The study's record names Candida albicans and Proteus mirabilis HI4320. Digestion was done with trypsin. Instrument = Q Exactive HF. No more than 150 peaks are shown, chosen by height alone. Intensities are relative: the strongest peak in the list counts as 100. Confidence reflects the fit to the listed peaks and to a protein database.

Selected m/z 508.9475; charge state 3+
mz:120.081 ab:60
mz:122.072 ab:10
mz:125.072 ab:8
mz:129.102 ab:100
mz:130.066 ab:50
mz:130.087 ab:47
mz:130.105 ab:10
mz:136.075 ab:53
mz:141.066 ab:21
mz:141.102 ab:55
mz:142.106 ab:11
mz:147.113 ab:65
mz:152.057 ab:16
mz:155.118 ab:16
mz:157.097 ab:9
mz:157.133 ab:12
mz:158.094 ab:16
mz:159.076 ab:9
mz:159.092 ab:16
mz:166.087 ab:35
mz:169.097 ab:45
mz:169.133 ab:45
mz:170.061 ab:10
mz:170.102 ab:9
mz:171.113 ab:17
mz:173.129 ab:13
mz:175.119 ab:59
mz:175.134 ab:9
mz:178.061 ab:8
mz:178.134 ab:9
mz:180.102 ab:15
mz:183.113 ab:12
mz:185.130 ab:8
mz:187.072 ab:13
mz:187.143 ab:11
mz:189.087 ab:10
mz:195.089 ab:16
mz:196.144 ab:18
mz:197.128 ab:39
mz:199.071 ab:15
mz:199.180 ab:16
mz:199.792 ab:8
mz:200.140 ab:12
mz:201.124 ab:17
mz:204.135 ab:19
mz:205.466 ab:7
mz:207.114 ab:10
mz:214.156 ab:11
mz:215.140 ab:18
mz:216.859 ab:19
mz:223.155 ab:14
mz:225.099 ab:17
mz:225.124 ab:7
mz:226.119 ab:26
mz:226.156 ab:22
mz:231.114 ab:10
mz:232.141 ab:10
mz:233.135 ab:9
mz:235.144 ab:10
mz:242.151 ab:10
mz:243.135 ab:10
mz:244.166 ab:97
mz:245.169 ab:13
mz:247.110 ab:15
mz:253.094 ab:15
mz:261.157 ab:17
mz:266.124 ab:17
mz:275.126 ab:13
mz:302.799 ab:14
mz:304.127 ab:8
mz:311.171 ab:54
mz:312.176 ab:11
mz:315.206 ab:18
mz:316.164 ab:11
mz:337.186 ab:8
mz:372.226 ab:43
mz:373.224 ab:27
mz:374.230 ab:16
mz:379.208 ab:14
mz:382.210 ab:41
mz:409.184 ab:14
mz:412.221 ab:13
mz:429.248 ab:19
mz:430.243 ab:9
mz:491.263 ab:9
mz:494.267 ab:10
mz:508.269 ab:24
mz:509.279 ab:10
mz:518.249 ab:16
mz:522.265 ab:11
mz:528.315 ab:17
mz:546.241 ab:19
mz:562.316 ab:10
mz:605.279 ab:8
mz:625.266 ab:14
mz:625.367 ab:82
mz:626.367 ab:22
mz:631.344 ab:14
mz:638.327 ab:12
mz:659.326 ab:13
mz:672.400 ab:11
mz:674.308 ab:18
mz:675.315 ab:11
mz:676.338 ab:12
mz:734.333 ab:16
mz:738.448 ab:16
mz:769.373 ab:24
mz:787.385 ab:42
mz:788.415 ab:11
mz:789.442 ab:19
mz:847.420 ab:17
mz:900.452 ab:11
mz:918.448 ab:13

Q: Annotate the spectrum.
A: 147.113 y1 +K | 244.166 y2 +P | 315.206 y3 +A | 429.248 y4 +N | 528.315 y5 +V | 625.367 y6 +P | 738.448 y7 +I | 171.113 b2 +LG | 522.265 b5 +VN[+0.9840]H | 659.326 b6 +H | 787.385 b7 +Q | 129.102 y1-H2O | 130.087 y1-NH3 | 226.156 y2-H2O | 412.221 y4-NH3 | 769.373 b7-H2O | 311.171 internal PVN | 379.208 internal HQI | 382.210 internal PVNA | 409.184 internal GVN[+0.9840]H | 130.105 y1-H2O iso1 | 245.169 y2 iso1 | 312.176 internal PVN iso1 | 626.367 y6 iso1

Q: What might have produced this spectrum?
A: LGVN[+0.9840]HHQIPVNAPK [fairly confident]

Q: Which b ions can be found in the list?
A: b2, b5, b6 and b7.

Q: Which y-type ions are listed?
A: y1, y2, y3, y4, y5, y6 and y7.